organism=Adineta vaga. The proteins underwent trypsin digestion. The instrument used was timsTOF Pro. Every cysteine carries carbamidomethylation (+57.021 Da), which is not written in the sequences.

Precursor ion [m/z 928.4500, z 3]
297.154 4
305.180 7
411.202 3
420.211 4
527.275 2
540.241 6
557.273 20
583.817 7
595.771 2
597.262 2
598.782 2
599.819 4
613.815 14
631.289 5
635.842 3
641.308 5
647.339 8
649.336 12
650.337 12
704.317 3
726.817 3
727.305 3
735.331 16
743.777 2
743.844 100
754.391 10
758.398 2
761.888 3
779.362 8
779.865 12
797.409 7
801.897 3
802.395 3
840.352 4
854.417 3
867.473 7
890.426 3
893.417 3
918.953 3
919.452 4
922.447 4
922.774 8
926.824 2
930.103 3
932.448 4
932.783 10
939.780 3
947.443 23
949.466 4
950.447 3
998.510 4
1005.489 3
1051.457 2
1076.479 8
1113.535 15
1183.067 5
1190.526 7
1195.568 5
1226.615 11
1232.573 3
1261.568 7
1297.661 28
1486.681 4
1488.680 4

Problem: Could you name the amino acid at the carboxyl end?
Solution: K, lysine.

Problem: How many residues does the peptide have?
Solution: The peptide is 25 residues long.

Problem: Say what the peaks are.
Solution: int(APQ) = 297.154 | y3 = 305.180 | int(PQAN) = 411.202 | y4 = 420.211 | int(PQANE) = 540.241 | b9^2 = 557.273 | y11^2 = 595.771 | int(PQANEG) = 597.262 | b10^2 = 613.815 | y12^2 = 631.289 | b5 = 641.308 | y6 = 647.339 | b11^2 = 649.336 | y14-NH3^2 = 735.331 | y14^2 = 743.844 | b6 = 754.391 | b13^2 = 761.888 | y15^2 = 779.362 | y15^2 13C = 779.865 | b14^2 = 797.409 | b15^2 = 854.417 | b7 = 867.473 | y8 = 890.426 | y17^2 = 893.417 | b16^2 = 918.953 | b16^2 13C = 919.452 | precursor-H2O^3 = 922.447 | precursor-NH3^3 = 922.774 | y9 = 947.443 | b8 = 998.510 | y10 = 1076.479 | b9 = 1113.535 | y11 = 1190.526 | b10 = 1226.615 | y12 = 1261.568 | b11 = 1297.661 | y14 = 1486.681

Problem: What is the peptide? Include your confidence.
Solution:
  FLHDQILMDIAPQANEGNENIDGTK [0.99]

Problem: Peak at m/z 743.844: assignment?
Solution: The signal at m/z 743.844 is annotated y14^2: the last 14 residues (PQANEGNENIDGTK), charge 2+.